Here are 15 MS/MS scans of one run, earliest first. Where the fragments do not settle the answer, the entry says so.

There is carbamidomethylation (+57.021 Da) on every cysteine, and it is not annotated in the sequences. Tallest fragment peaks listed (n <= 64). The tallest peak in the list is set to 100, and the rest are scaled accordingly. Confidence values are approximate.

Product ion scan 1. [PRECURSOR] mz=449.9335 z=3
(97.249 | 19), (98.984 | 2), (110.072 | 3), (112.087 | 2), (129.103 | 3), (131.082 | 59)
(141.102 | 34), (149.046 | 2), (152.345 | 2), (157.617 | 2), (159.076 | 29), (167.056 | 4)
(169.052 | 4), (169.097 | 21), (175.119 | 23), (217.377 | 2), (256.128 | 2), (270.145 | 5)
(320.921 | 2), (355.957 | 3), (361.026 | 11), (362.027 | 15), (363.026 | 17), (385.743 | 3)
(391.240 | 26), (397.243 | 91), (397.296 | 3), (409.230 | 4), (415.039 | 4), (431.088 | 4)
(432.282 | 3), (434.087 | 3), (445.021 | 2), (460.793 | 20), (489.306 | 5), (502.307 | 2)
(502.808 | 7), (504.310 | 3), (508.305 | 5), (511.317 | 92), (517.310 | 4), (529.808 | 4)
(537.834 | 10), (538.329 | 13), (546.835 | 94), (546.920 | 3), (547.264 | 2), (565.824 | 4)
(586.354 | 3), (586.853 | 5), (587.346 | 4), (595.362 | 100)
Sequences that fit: not identified
Measured neutral mass: 1346.779 Da

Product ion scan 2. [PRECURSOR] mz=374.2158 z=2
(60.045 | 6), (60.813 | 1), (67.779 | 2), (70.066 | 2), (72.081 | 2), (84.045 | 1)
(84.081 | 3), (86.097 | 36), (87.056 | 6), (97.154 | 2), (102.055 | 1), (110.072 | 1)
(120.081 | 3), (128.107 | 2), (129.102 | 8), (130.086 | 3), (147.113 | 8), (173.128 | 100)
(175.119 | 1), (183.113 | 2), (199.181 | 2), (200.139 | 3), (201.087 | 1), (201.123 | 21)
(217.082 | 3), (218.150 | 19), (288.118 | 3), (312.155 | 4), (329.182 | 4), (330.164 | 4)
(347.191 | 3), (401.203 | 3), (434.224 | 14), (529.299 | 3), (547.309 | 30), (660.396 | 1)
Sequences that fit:
1) SLLSEAK 98%
Theoretical neutral mass: 746.4174 Da
Protein match: Vitellogenin A (VgA, A0A1L5LBJ0)
Measured neutral mass: 746.417 Da
Interpreted peaks:
60.045  a1
84.045  imm. E-H2O
84.081  imm. K-NH3
86.097  imm. L/I
102.055  imm. E
129.102  y1-H2O
130.086  y1-NH3
147.113  y1
173.128  a2
183.113  b2-H2O
200.139  y2-H2O
201.087  int. EA
201.123  b2
217.082  int. SE
218.150  y2
288.118  int. SEA
329.182  y3-H2O
330.164  y3-NH3
347.191  y3
401.203  int. LSEA
434.224  y4
529.299  y5-H2O
547.309  y5
660.396  y6

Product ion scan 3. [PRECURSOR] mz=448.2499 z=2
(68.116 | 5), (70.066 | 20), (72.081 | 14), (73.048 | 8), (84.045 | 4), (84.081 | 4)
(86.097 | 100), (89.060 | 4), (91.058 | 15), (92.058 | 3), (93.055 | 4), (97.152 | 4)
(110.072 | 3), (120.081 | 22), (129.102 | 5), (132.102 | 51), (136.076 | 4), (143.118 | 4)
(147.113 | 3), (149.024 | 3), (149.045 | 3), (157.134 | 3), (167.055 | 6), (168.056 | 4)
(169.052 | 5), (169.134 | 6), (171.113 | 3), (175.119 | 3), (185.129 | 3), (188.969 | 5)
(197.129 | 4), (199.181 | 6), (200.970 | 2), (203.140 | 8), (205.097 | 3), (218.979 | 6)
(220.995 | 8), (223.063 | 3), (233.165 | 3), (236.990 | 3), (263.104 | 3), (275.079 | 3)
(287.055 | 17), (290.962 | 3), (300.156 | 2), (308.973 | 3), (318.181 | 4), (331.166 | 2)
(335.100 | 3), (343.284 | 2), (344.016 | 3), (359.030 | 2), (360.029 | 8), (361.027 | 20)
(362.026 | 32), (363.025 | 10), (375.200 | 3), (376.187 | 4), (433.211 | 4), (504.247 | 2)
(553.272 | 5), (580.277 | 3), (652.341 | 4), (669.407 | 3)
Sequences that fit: no confident match
Measured neutral mass: 894.485 Da

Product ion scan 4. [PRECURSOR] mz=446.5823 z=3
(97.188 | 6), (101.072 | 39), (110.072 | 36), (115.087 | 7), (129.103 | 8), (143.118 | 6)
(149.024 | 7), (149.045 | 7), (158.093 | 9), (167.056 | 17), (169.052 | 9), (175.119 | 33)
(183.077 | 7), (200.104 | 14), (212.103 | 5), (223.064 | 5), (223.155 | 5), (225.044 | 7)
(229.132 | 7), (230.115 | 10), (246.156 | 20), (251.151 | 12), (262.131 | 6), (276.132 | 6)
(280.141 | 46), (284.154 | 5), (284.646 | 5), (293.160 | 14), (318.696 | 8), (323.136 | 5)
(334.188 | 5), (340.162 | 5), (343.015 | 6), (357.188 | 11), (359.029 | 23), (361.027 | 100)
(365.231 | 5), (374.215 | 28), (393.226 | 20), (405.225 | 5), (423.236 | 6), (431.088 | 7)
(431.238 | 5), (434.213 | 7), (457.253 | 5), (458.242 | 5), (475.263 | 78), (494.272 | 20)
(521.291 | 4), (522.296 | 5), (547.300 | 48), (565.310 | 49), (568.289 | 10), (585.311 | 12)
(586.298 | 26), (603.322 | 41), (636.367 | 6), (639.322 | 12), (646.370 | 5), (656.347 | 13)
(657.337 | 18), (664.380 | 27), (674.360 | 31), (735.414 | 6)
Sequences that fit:
1) KM(+15.99)LERVIYNR 30%
Measured neutral mass: 1336.725 Da
Interpreted peaks:
158.093  y1-NH3
175.119  y1
276.132  b2
434.213  y3-H2O
475.263  y7²⁺
547.300  y4-H2O
565.310  y4
646.370  a5
656.347  b5-H2O
657.337  b5-NH3
664.380  y5
674.360  b5

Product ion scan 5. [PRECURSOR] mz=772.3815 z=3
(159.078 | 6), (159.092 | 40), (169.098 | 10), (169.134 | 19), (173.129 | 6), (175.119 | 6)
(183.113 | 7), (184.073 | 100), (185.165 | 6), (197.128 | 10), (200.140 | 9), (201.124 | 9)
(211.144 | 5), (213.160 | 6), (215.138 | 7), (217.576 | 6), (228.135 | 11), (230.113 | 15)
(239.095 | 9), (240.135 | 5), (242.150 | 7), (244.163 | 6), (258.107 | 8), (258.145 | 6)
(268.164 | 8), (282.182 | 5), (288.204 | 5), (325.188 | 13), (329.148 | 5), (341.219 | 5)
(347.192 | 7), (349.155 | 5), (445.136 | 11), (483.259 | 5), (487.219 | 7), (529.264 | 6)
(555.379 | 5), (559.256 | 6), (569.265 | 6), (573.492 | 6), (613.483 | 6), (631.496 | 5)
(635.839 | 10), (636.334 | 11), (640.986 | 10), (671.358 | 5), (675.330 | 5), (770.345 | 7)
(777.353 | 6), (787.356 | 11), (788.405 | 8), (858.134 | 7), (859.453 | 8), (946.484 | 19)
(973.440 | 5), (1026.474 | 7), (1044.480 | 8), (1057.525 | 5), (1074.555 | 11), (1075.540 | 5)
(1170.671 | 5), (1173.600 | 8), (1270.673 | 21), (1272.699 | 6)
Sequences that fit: unidentified
Measured neutral mass: 2314.123 Da

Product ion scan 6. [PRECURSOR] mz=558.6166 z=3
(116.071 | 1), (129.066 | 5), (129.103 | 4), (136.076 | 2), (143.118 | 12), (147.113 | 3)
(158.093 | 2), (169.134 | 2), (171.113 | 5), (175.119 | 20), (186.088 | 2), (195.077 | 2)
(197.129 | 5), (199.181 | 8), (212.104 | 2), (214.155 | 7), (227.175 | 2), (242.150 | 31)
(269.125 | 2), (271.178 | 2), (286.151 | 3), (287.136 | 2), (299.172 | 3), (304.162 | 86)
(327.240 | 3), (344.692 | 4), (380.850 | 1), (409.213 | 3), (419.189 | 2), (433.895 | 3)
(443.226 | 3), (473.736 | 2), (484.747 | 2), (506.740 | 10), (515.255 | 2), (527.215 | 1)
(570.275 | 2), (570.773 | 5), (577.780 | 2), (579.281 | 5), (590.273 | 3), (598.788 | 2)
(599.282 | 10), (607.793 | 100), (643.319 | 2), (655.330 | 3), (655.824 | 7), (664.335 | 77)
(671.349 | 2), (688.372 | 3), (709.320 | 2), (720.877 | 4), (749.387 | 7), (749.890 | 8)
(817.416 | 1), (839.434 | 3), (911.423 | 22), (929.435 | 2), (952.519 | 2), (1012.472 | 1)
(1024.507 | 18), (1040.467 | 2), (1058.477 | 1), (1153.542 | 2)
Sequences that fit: unassigned
Measured neutral mass: 1672.828 Da

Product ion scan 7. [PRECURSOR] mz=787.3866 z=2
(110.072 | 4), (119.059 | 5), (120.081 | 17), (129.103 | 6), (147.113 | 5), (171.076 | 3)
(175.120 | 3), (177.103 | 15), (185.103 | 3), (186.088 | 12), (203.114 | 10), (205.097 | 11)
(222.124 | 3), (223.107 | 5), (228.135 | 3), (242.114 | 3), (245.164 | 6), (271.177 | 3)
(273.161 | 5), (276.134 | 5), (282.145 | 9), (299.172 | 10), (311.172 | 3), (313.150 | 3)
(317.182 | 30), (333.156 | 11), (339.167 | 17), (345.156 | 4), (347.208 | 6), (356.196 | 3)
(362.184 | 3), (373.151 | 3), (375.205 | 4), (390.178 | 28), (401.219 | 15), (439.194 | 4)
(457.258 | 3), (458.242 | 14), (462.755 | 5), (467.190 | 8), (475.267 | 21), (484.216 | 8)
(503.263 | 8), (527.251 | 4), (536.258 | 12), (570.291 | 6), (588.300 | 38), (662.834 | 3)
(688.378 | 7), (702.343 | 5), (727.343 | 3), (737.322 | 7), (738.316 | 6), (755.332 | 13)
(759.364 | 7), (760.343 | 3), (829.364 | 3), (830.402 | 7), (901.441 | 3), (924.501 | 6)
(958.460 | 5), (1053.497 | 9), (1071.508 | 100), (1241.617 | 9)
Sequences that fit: unassigned
Measured neutral mass: 1572.759 Da

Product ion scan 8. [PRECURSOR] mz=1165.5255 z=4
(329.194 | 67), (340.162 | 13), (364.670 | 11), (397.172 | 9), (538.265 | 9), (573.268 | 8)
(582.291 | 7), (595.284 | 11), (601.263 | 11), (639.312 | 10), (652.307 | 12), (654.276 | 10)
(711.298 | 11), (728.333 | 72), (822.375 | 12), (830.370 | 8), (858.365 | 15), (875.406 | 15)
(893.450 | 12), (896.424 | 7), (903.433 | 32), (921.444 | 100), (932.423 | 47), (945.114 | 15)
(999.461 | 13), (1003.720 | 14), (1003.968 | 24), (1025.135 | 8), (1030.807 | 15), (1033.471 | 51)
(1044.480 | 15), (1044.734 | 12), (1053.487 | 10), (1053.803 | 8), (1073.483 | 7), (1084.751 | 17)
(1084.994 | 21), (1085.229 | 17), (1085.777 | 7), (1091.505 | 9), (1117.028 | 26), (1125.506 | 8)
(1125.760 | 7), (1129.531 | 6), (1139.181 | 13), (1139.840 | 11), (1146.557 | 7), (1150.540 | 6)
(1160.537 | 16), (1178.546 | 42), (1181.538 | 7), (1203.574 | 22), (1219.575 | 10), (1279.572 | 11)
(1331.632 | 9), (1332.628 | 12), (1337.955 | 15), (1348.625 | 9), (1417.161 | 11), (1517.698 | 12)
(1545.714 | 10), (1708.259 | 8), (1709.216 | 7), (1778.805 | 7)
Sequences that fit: none found
Measured neutral mass: 4658.073 Da

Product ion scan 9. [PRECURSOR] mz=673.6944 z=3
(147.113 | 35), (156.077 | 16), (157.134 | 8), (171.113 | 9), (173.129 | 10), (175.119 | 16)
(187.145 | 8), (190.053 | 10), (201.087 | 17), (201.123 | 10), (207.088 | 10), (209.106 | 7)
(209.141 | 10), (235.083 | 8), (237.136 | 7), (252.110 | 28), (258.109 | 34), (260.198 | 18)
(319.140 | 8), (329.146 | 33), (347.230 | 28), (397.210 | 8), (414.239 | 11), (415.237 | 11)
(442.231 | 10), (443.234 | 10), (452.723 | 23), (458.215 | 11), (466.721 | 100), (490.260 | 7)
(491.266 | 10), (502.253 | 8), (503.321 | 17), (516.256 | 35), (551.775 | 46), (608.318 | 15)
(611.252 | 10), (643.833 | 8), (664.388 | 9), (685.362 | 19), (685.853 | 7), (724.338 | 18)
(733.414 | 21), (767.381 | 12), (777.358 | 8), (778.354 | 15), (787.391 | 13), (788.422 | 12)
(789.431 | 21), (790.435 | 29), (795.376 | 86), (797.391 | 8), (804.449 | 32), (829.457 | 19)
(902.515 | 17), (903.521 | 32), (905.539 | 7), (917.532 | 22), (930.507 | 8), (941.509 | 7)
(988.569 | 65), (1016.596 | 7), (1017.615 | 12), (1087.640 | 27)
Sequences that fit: unassigned
Measured neutral mass: 2018.061 Da

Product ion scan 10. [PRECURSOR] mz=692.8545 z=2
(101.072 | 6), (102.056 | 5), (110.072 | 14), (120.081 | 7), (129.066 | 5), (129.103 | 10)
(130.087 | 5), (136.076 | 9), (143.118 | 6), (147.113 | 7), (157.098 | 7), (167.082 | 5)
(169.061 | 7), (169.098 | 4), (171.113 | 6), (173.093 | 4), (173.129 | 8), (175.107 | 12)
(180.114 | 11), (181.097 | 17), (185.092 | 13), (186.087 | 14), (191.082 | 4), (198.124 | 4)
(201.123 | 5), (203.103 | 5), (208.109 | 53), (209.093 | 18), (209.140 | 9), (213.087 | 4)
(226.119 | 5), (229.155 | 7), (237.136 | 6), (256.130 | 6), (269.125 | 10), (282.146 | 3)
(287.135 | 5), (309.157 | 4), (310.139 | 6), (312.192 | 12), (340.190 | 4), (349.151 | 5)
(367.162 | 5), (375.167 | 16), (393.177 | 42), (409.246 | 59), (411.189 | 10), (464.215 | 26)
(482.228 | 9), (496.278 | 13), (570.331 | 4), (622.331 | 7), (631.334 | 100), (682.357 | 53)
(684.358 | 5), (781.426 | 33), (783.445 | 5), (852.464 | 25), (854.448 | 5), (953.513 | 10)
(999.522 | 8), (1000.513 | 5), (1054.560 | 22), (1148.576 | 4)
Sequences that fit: not identified
Measured neutral mass: 1383.694 Da

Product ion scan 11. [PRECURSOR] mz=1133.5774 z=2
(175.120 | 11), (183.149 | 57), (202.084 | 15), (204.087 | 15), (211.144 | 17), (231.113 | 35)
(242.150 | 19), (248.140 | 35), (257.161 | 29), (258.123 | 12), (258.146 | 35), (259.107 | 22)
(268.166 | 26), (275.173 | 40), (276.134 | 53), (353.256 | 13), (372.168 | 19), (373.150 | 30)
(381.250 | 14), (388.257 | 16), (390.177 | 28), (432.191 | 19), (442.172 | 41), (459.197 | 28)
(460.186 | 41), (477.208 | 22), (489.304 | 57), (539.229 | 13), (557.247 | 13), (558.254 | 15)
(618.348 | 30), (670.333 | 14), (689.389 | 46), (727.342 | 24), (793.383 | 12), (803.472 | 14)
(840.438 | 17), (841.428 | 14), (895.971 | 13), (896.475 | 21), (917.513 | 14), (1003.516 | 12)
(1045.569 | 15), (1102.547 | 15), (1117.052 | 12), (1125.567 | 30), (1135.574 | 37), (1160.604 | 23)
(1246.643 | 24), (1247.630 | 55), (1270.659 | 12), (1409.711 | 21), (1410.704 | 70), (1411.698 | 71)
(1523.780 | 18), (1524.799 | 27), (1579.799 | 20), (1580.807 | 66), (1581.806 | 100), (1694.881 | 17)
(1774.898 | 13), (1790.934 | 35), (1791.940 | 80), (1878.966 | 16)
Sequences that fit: no confident match
Measured neutral mass: 2265.140 Da

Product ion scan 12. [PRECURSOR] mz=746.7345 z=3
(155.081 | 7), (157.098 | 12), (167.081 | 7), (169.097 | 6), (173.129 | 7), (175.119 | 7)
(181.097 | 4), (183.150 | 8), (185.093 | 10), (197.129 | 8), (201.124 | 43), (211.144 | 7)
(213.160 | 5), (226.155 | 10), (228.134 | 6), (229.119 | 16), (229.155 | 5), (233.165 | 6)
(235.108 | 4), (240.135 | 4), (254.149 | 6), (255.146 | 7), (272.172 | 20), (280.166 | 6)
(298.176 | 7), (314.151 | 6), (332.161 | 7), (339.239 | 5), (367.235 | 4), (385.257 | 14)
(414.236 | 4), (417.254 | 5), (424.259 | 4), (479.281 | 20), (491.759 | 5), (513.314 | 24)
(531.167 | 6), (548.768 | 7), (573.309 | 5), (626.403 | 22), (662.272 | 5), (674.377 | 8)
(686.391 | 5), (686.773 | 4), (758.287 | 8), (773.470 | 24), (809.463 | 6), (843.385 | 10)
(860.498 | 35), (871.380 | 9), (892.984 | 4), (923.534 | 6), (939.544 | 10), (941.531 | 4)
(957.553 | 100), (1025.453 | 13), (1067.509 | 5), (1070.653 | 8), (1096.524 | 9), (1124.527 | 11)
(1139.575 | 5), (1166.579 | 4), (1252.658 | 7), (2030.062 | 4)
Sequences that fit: unknown
Measured neutral mass: 2237.182 Da

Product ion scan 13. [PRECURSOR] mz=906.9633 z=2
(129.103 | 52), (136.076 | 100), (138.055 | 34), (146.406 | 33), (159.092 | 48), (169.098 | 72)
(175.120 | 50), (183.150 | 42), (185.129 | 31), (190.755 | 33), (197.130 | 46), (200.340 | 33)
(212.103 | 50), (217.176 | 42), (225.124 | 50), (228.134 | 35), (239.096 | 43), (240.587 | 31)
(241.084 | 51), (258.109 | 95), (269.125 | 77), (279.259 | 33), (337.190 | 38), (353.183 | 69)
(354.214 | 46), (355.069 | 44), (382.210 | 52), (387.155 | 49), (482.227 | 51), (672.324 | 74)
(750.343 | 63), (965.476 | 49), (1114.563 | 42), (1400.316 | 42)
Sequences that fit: not identified
Measured neutral mass: 1811.912 Da

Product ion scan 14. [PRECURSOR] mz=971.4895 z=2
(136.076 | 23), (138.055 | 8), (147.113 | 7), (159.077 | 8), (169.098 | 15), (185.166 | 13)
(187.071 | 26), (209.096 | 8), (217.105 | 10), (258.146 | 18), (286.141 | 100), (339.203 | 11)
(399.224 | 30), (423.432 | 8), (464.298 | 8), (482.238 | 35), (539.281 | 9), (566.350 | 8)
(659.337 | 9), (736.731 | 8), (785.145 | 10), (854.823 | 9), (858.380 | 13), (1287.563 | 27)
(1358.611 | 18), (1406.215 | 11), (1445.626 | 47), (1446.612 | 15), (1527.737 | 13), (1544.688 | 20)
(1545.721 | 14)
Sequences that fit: unidentified
Measured neutral mass: 1940.964 Da
Several fragments fit a peptide of similar m/z: DAVIVSATNDVNFDGSYR [z=2] - b2 187.071, b3 286.141, b4 399.224, y4 482.238, y11 1287.563, y13 1445.626, y14 1544.688

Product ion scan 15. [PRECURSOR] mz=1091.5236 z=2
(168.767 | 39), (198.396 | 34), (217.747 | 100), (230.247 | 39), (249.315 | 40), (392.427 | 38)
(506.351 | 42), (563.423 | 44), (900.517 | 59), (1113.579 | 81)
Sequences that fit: no peptide assigned
Measured neutral mass: 2181.033 Da

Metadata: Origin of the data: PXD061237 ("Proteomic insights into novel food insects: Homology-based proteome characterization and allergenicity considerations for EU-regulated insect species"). Sample conditions: material: dried whole insect powder. Proteolysis was carried out with trypsin. Acquisition was done on Q Exactive HF.